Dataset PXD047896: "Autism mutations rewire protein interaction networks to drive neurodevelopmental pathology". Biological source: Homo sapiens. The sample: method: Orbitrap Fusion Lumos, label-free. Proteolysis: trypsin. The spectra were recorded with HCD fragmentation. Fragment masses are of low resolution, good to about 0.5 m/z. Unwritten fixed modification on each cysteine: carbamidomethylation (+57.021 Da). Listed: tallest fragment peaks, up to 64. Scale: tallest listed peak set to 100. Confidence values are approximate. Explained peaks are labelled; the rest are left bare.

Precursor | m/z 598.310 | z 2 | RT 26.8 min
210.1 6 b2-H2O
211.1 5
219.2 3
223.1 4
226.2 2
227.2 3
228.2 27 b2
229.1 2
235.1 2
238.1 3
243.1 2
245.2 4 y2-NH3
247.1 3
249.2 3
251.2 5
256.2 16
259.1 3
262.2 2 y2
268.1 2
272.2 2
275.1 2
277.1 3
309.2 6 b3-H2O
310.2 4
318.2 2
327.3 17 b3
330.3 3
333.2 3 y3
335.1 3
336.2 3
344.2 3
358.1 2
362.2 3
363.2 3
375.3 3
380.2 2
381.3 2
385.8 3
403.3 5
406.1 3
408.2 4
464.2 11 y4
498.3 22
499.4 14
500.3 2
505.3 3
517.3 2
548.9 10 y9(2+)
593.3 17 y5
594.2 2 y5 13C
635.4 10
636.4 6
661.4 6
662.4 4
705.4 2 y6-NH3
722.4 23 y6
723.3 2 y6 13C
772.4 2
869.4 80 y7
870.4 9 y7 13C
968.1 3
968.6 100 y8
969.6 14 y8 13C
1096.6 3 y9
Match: VKVFEEMASR, probability 99%
Molecular formula: C52H86N14O16S
Theoretical neutral mass: 1194.6067 Da
Matched intensity: 64%
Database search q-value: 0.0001
Species: Homo sapiens
Measured neutral mass: 1194.605 Da